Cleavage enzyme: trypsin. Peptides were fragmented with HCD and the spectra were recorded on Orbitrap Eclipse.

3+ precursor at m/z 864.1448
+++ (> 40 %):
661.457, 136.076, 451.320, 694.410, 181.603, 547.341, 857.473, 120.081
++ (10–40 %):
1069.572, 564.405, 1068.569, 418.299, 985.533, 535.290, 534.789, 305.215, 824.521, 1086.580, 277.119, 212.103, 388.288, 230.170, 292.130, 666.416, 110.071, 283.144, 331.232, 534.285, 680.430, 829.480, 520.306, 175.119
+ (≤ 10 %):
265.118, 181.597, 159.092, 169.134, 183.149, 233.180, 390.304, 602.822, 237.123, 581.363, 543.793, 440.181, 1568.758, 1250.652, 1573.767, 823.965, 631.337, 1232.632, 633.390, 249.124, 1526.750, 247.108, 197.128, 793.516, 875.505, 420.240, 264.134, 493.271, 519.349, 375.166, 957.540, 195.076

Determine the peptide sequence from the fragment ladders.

Precursor m/z = 864.1448, charge = 3+, neutral mass = 2589.413 Da.

In the y series, reading runs from the C-terminus and begins at water plus a proton (19.018):
y1 451.320: +432.302 = K(+304.21)
y2 564.405: +113.085 = L/I
y3 661.457: +97.052 = P
y4 824.521: +163.064 = Y
Remainder from the last y ion to MH+: 1765.90 = a gap, left open

b ions, from the N-terminus, starting at a proton (1.007):
b1 418.299: +417.292 = L/I with the terminal +304.21
b2 547.341: +129.042 = E
b3 694.410: +147.069 = F
b4 857.473: +163.063 = Y
b5 985.533: +128.060 = Q
b6 1086.580: +101.047 = T

Between the cleavages of b 1086.580 and y 824.521, by the precursor mass: 680.33 = a gap, left open

That gives [TMTpro]-LEFYQT<680.33>YPLK[TMTpro]; these steps do not settle the rest. I and L are not distinguished.

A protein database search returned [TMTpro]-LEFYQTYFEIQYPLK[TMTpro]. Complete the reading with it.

Gap 680.33 -> YFEIQ (680.317)
Its calculated mass is 2589.402 Da, and the precursor gives 2589.413.

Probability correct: 0.99
Fragment assignments: [(120.081, "immonium F"), (136.076, "immonium Y"), (237.123, "int. TY-CO"), (247.108, "int. TY-H2O"), (249.124, "int. EF-CO"), (264.134, "int. YQ-CO"), (265.118, "int. TY"), (277.119, "int. EF"), (292.130, "int. YQ"), (305.215, "whole tag"), (331.232, "y3²⁺"), (390.304, "a1"), (418.299, "b1"), (440.181, "int. EFY"), (451.320, "y1"), (519.349, "a2"), (547.341, "b2"), (564.405, "y2"), (661.457, "y3"), (666.416, "a3"), (694.410, "b3"), (824.521, "y4"), (829.480, "a4"), (857.473, "b4"), (957.540, "a5"), (985.533, "b5"), (1068.569, "b6-H2O"), (1069.572, "b6-H2O+i"), (1086.580, "b6")]